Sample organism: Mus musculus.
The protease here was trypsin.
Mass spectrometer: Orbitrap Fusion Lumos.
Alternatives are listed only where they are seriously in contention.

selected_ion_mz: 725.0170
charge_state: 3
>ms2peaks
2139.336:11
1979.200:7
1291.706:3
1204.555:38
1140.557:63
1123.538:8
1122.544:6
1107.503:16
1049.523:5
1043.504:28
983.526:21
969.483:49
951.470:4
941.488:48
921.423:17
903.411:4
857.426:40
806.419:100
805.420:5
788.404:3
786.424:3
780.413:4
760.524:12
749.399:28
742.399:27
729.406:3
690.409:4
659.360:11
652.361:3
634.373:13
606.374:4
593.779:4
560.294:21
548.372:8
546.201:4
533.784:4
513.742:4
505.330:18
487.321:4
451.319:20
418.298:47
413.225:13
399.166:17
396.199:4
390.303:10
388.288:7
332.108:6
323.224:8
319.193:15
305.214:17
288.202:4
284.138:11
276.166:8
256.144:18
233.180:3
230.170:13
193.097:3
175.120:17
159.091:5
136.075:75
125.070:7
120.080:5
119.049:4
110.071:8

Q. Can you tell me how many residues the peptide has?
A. 15 residues long.

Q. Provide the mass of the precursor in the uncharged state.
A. 2172.029 Da; that is (m/z − 1.00728) times 3.

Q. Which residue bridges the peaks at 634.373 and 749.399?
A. For a gap of 115.026, the match is aspartate (D), with residue mass 115.027.

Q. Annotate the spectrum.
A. 175.120 (y1 +R), 276.166 (y2 +T), 413.225 (y3 +H), 560.294 (y4 +F), 659.360 (y5 +V), 921.423 (y7 +DM(ox)), 1107.503 (y8 +W), 1204.555 (y9 +P), 418.298 (b1 +(tmtpro)-I), 505.330 (b2 +S), 634.373 (b3 +E), 749.399 (b4 +D), 806.419 (b5 +G), 969.483 (b6 +Y), 396.199 (y3-NH3), 742.399 (y6-CH4SO), 857.426 (y7-CH4SO), 903.411 (y7-H2O), 1043.504 (y8-CH4SO), 1140.557 (y9-CH4SO), 593.779 (y9-H2O 2+), 487.321 (b2-H2O), 788.404 (b5-H2O), 951.470 (b6-H2O), 390.303 (a1), 606.374 (a3), 941.488 (a6), 256.144 (int PW-CO), 284.138 (int PW), 332.108 (int SED), 399.166 (int PWD), 546.201 (int PWDM(ox)), 110.071 (H immonium), 120.080 (F immonium), 136.075 (Y immonium), 159.091 (W immonium), 305.214 (intact tag)

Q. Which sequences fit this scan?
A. (tmtpro)-ISEDGYPWDM(ox)VFHTR, probability 0.99

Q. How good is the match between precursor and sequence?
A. With a calculated m/z of 725.0163, the error comes to +1.0 ppm.